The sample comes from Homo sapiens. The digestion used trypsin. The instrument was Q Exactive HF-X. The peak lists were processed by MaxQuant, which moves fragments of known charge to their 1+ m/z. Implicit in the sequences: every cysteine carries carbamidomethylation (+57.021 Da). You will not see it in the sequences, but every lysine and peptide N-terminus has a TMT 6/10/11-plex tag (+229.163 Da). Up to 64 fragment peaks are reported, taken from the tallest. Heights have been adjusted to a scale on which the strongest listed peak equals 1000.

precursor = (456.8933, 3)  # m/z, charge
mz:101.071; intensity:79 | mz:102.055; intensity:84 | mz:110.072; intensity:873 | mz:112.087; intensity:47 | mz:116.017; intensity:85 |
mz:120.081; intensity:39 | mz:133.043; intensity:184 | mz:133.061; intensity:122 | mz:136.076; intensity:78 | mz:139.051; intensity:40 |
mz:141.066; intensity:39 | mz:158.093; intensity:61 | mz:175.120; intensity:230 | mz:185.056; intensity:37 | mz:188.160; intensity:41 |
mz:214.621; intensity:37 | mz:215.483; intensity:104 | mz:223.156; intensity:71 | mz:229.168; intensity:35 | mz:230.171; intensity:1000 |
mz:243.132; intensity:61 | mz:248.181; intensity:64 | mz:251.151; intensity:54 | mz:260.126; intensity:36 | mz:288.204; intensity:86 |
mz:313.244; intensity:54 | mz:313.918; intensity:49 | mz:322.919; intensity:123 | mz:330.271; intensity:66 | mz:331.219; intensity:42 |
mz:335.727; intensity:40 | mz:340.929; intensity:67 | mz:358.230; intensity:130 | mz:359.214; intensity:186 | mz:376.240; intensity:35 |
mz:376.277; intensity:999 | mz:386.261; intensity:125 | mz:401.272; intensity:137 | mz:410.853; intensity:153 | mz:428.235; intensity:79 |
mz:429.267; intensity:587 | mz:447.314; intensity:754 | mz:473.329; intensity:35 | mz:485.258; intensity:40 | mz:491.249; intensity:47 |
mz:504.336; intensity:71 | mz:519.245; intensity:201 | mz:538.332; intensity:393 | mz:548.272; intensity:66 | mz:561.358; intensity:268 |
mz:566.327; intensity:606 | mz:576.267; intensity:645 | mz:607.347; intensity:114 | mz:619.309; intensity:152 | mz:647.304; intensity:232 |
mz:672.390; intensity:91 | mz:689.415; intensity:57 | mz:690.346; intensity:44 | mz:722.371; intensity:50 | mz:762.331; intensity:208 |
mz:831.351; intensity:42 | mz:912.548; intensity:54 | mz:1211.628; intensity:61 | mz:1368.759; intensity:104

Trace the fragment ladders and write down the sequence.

The uncharged mass of the precursor at m/z 456.8933 (3+) is 1367.658 Da.

From a start of water plus a proton (19.018), the y ions read from the C-terminal end:
y1 376.277: +357.259 = K(+229.16)
y2 447.314: +71.037 = A
y3 607.347: +160.033 = C(+57.02)
y4 722.371: +115.024 = D
What is left from the last y ion to MH+: 646.29 = a stretch of undetermined residues

b series, reading in from the N-terminus, initial value a proton (1.007):
b1 359.214: +358.207 = E with the terminal +229.16
b2 519.245: +160.031 = C(+57.02)
b3 576.267: +57.022 = G
b4 647.304: +71.037 = A
b5 762.331: +115.027 = D
Difference between MH+ less water and the last b ion: 588.32 = a stretch of undetermined residues

matched_peptide = ECGADCAK; calculated_mass = 1367.658 Da.

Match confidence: 0.99
Peak assignments: {"102.055": "E immonium", "133.043": "C(cam) immonium", "230.171": "cleaved tag", "331.219": "a1", "359.214": "b1", "376.277": "y1", "447.314": "y2", "491.249": "a2", "519.245": "b2", "548.272": "a3", "576.267": "b3", "607.347": "y3", "619.309": "a4", "647.304": "b4", "722.371": "y4", "762.331": "b5"}